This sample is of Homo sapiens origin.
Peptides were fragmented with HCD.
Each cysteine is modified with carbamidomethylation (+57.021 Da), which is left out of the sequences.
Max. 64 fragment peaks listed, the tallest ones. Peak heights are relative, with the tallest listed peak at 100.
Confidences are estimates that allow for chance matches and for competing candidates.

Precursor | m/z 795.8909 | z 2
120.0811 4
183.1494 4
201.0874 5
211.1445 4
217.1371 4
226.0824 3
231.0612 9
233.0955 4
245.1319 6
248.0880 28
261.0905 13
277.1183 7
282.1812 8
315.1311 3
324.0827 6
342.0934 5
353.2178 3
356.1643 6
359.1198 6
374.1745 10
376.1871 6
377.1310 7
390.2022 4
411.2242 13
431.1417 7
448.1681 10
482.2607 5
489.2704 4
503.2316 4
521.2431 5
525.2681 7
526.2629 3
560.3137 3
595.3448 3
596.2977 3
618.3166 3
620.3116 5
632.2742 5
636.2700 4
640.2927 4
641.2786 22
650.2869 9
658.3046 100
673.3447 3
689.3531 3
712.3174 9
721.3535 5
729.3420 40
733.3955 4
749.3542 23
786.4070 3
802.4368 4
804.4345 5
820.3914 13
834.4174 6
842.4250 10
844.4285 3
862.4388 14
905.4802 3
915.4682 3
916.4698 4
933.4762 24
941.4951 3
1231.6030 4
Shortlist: {"EMIFEVLAPLAEND": "almost certain"}
PTMs: none; Elemental formula: C71H111N15O24S; Calculated monoisotopic mass: 1589.7647 Da; Precursor error: +1.6 ppm; Explained intensity: 82%; Taxon: Homo sapiens; Observed mass: 1589.767 Da; Stretches of unproven order: E1-M2, P9-L10, N13-D14
Peak identities: 248.0880 y2, 377.1310 y3, 448.1681 y4, 658.3046 y6, 729.3420 y7, 842.4250 y8, 941.4951 y9, 261.0905 b2, 374.1745 b3, 521.2431 b4, 650.2869 b5, 749.3542 b6, 862.4388 b7, 933.4762 b8, 231.0612 y2-NH3, 359.1198 y3-H2O, 431.1417 y4-NH3, 640.2927 y6-H2O, 641.2786 y6-NH3, 712.3174 y7-NH3, 356.1643 b3-H2O, 503.2316 b4-H2O, 632.2742 b5-H2O, 844.4285 b7-H2O, 915.4682 b8-H2O, 233.0955 a2, 905.4802 a8, 183.1494 internal PL-CO, 201.0874 internal AE, 211.1445 internal PL, 217.1371 internal MI-CO, 245.1319 internal MI, 277.1183 internal FE, 282.1812 internal LAP, 315.1311 internal AEN, 353.2178 internal APLA, 376.1871 internal FEV, 390.2022 internal IFE, 411.2242 internal PLAE, 489.2704 internal IFEV, 525.2681 internal PLAEN, 120.0811 imm. F